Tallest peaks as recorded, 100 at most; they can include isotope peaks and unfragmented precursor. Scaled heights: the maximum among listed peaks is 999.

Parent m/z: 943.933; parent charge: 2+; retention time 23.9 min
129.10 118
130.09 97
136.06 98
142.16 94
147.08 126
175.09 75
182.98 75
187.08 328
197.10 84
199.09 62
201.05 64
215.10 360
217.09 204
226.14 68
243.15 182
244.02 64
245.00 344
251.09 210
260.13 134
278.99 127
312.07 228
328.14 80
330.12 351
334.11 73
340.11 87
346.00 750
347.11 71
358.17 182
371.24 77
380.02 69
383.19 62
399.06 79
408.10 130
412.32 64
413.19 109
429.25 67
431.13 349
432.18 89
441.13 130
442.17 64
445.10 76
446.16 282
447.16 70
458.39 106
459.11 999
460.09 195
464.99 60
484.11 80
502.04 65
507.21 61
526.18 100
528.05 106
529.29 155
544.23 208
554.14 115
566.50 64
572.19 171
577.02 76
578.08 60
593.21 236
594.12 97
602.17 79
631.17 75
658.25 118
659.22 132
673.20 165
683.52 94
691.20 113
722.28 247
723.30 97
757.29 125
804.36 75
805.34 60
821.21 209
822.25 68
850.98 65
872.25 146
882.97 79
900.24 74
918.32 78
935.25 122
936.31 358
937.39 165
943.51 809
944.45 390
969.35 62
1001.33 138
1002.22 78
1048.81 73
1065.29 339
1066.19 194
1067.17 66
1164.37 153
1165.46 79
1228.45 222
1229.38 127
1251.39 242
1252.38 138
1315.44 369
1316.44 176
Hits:
  ITDEISYEDVEM(ox)GELK: 0.99
Calculated monoisotopic mass: 1885.8503 Da
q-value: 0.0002
Neutral mass: 1885.851 Da
Residues the ladder does not order: I1-T2, G13-E14
Annotation: [(459.11, "b4"), (1315.44, "y11"), (215.10, "b2"), (936.31, "y8"), (330.12, "b3"), (431.13, "a4"), (1065.29, "y9"), (187.08, "a2"), (446.16, "y4"), (722.28, "y6"), (593.21, "y5"), (312.07, "b3-H2O"), (1228.45, "y10"), (821.21, "y7"), (544.23, "a5"), (460.09, "b4 isotope"), (1066.19, "y9 isotope"), (243.15, "y2-NH3"), (1316.44, "y11 isotope"), (572.19, "b5"), (937.39, "y8 isotope"), (260.13, "y2"), (659.22, "b6"), (441.13, "b4-H2O"), (1229.38, "y10 isotope"), (147.08, "y1"), (658.25, "y11^2+"), (129.10, "y1-H2O"), (554.14, "b5-H2O"), (136.06, "imm Y"), (723.30, "y6 isotope"), (594.12, "y5 isotope"), (197.10, "b2-H2O"), (1165.46, "b10"), (918.32, "y8-H2O"), (631.17, "a6"), (447.16, "y4 isotope"), (822.25, "b7")]

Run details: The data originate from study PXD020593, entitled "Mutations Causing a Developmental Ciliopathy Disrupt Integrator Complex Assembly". Organisms in this study: Drosophila melanogaster and Homo sapiens. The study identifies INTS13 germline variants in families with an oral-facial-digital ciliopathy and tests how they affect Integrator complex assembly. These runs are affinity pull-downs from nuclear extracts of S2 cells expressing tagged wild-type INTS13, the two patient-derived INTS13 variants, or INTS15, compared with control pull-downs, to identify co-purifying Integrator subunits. Peptides were generated by digestion with trypsin. Source instrument: Orbitrap Fusion. The fragment scans are low resolution (about ±0.5 m/z).